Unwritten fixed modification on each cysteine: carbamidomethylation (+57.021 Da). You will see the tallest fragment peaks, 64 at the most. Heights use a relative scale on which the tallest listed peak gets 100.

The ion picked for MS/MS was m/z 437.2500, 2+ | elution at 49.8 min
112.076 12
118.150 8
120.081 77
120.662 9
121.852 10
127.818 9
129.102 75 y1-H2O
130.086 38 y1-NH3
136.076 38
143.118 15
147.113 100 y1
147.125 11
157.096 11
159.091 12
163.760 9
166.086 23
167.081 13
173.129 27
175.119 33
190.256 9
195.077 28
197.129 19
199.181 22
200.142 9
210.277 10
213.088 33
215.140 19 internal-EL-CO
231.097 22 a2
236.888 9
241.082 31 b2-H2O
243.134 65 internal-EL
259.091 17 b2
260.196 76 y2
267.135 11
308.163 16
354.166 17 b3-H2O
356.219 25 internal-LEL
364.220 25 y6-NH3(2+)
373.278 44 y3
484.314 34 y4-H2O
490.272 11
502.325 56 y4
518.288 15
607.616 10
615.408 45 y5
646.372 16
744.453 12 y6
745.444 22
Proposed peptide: EELELLK
Probability: 50%
Competing matches: EEIELLK (50%)
The sequence fits with Ile and with Leu.
Neutral mass: 872.485 Da

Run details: Sample origin: Homo sapiens. Kidney biopsies from children and adults with idiopathic nephrotic syndrome, classified as minimal change disease or focal segmental glomerulosclerosis across three age groups, were laser-microdissected into glomeruli and tubulointerstitium and analysed by label-free proteomics. The aim was to find proteomic patterns related to histological pattern and age. Experimental condition: material: laser-microdissected kidney biopsy tissue (FFPE); clinical group: idiopathic nephrotic syndrome. For digestion, trypsin was used. Mass spectrometer Orbitrap Exploris 480, fragmentation HCD.